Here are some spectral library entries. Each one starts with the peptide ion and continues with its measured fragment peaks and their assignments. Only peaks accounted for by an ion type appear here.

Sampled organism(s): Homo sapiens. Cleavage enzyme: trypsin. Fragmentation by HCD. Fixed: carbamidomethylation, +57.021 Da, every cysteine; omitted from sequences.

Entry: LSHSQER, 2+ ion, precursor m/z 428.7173
60.045  8% "imm. S", 84.045  12% "imm. E-18", 86.097  71% "imm. L/I",
102.056  7% "imm. E", 110.072  79% "imm. H", 112.088  30% "imm. R-17",
158.093  7% "y1-17", 173.129  15% "a2", 175.120  45% "y1",
201.123  8% "b2", 319.654  37% "y5-18(2+)", 328.660  100% "y5(2+)",
363.171  28% "y6-18(2+)", 372.176  62% "y6(2+)", 419.718  10% "parent-18(2+)",
432.222  14% "y3", 519.254  78% "y4", 656.312  14% "y5",
743.344  12% "y6"
Chance of being right: 98%